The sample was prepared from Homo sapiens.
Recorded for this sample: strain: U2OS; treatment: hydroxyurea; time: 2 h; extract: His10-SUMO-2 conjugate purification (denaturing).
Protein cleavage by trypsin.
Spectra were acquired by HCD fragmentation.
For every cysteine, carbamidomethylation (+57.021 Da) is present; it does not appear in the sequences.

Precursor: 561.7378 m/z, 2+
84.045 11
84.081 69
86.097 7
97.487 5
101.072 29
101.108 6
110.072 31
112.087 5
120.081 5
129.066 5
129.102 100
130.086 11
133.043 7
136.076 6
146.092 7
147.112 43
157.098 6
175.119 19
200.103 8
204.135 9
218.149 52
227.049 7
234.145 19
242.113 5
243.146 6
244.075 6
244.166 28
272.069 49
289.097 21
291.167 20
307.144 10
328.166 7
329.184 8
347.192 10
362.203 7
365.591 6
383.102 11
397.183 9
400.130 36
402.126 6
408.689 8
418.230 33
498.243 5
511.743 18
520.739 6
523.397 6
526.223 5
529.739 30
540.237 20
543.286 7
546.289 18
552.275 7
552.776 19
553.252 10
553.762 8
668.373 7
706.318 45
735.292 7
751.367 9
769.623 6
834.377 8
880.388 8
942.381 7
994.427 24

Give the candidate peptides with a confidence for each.
CQQCQAEAK
Match probability: 0.99

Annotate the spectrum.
{"147.112": "y1", "218.149": "y2", "347.192": "y3", "418.230": "y4", "546.289": "y5", "706.318": "y6", "834.377": "y7", "289.097": "b2", "129.102": "y1-H2O", "130.086": "y1-NH3", "329.184": "y3-H2O", "408.689": "y7-H2O^2+", "272.069": "b2-NH3", "400.130": "b3-NH3", "133.043": "a1", "84.045": "imm(E-H2O)", "84.081": "imm(K-NH3)", "101.072": "imm(Q)", "101.108": "imm(K)"}